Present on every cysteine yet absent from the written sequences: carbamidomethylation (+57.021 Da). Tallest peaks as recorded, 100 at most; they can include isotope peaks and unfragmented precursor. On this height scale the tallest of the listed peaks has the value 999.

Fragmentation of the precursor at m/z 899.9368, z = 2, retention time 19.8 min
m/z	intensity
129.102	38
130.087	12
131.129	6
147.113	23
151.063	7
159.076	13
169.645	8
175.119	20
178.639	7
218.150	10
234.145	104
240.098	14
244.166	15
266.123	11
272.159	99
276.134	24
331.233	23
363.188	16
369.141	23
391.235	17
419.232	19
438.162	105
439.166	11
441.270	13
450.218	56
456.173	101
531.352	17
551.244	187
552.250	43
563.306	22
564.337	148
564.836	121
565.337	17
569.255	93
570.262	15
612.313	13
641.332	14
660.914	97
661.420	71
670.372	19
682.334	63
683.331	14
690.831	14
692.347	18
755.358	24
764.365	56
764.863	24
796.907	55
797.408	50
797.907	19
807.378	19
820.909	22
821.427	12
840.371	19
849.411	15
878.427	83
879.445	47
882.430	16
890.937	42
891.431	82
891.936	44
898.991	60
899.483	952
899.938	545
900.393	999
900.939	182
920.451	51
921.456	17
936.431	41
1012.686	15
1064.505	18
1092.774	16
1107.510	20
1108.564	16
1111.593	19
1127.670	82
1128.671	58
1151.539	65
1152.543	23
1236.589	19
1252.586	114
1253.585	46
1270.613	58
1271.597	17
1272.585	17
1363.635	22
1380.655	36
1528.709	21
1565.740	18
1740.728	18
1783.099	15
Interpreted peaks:
129.102: y1-H2O
130.087: y1-NH3
147.113: y1
159.076: b2
234.145: y2
244.166: a3
272.159: b3
363.188: y3
391.235: a4
419.232: b4
450.218: y4
563.306: y5
690.831: y12++
692.347: y6
755.358: y13-H2O++
764.365: y13++
764.863: y13++ isotope
807.378: y7
820.909: y14++
849.411: y15++
890.937: parent-H2O++
891.431: parent-NH3++
891.936: parent-NH3++ isotope
899.938: parent++
936.431: y8
1064.505: y9
1151.539: y10
1152.543: y10 isotope
1236.589: b11
1252.586: y11
1253.585: y11 isotope
1363.635: y12-NH3
1380.655: y12
1565.740: b14
Candidates:
1. TGLFQTSKEDELSESK (99%)
PTMs: none
Chemical formula: C76H123N19O31
Precursor error: -2.3 ppm
Intensity explained: 29%
Backbone bonds with an ion: 15 of 15
Protein match: Synaptotagmin-like protein 2 (SYTL2, Q9HCH5)
Observed mass: 1797.859 Da
Order taken from the database: none

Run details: The sample was prepared from Homo sapiens. Fragmentation method: HCD.